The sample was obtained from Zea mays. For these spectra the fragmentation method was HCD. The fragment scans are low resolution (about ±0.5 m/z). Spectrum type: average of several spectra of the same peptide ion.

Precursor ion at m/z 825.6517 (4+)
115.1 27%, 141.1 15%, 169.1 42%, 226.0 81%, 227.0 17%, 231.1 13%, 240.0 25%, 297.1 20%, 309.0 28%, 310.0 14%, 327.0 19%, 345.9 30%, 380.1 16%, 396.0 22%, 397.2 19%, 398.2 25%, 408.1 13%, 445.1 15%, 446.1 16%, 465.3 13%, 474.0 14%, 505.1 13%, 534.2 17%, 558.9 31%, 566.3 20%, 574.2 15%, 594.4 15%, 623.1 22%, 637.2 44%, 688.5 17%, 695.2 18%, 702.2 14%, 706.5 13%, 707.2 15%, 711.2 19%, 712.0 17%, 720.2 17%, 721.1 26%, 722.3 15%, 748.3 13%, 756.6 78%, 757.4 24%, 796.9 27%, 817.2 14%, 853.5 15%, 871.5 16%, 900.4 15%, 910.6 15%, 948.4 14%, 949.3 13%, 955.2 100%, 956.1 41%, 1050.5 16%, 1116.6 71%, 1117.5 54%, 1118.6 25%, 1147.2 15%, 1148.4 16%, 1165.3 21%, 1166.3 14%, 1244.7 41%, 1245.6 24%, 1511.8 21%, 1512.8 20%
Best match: TEDVQM[Oxidation]NDSEPQ[Deamidated]PAASAPAVGAPALSTLHHLK (tentative, 40%) / TEDVQ[Deamidated]M[Oxidation]NDSEPQPAASAPAVGAPALSTLHHLK (doubtful, 35%) / TEDVQM[Oxidation]N[Deamidated]DSEPQPAASAPAVGAPALSTLHHLK (doubtful, 20%)
Too few site-determining ions to place the modification firmly.
Peak assignments (best match): y20(2+) (955.2), y15(2+) (756.6), y10 (1116.6), y10 13C (1117.5), y20(3+) (637.2), y12 (1244.7), y10(2+) (558.9), y12 13C (1245.6), b10 (1165.3), y15 (1511.8), y15 13C (1512.8), y3 (397.2), y4 (534.2), b6 (720.2), y3-NH3 (380.1), y18(2+) (871.5), b10-NH3 (1148.4), b4 (445.1), y11(2+) (594.4), b10 13C (1166.3), b6-H2O (702.2), y8 (948.4), y6 (748.3), b2 (231.1)